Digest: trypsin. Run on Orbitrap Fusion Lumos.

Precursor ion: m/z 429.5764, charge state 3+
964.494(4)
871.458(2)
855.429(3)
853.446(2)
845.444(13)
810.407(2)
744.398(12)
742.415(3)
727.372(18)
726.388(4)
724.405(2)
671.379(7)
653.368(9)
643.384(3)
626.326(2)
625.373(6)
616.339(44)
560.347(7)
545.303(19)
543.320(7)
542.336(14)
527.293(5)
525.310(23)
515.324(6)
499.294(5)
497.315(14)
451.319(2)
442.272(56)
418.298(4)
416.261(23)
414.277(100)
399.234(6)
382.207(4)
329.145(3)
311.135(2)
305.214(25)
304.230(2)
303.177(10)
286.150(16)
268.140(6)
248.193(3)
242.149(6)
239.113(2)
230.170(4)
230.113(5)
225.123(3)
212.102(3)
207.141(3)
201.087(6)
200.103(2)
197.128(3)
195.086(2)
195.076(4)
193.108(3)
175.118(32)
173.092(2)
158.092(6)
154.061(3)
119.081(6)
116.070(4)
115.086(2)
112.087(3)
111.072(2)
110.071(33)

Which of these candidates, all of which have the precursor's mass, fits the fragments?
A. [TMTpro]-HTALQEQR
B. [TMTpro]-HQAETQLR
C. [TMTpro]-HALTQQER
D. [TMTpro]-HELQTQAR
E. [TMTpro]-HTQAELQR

E

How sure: very strong, 99%
Labelled peaks: {"110.071": "immonium H", "112.087": "immonium R-NH3", "158.092": "y1-NH3", "173.092": "int(AE-CO)", "175.118": "y1", "200.103": "int(QA)", "201.087": "int(AE)", "212.102": "int(TQ-H2O)", "230.113": "int(TQ)", "242.149": "int(LQ)", "286.150": "y2-NH3", "303.177": "y2", "305.214": "intact tag", "311.135": "int(QAE-H2O)", "329.145": "int(QAE)", "399.234": "y3-NH3", "414.277": "a1", "416.261": "y3", "442.272": "b1", "515.324": "a2", "525.310": "b2-H2O", "527.293": "y4-H2O", "543.320": "b2", "545.303": "y4", "616.339": "y5", "643.384": "a3", "653.368": "b3-H2O", "671.379": "b3", "724.405": "b4-H2O", "726.388": "y6-H2O", "727.372": "y6-NH3", "742.415": "b4", "744.398": "y6", "845.444": "y7", "853.446": "b5-H2O", "871.458": "b5"}